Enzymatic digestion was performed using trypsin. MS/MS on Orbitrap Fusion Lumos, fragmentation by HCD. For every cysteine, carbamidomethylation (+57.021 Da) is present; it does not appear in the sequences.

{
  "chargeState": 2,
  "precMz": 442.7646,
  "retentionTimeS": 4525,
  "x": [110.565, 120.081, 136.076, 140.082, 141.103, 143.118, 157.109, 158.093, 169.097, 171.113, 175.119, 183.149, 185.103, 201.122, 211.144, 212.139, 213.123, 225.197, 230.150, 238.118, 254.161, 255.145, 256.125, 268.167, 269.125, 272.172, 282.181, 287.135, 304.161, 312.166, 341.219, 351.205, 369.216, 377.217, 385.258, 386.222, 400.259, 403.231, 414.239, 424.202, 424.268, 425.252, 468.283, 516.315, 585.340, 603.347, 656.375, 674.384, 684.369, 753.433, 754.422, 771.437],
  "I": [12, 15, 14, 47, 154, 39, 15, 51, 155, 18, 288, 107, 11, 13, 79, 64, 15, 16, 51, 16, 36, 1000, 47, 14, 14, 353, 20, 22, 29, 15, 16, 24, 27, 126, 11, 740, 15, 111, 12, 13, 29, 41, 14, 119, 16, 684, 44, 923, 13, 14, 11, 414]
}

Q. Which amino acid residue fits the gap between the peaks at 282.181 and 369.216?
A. Observed 87.035, residue mass 87.032, matched to serine (S).

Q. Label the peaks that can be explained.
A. 175.119 y1 +R; 304.161 y2 +E; 403.231 y3 +V; 516.315 y4 +L; 603.347 y5 +S; 674.384 y6 +A; 771.437 y7 +P; 386.222 y7^2; 211.144 b2 +LP; 282.181 b3 +A; 369.216 b4 +S; 157.109 y1-18; 158.093 y1-17; 287.135 y2-17; 585.340 y5-18; 656.375 y6-18; 753.433 y7-18; 377.217 y7-18^2; 351.205 b4-18; 183.149 a2; 341.219 a4; 141.103 internal PA-28; 169.097 internal PA; 201.122 internal SL; 468.283 internal PASLV

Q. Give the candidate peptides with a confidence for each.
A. LPASLVER 0.99

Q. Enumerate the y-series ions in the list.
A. y1, y2, y3, y4, y5, y6 and y7.

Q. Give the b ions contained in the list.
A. b2, b3 and b4.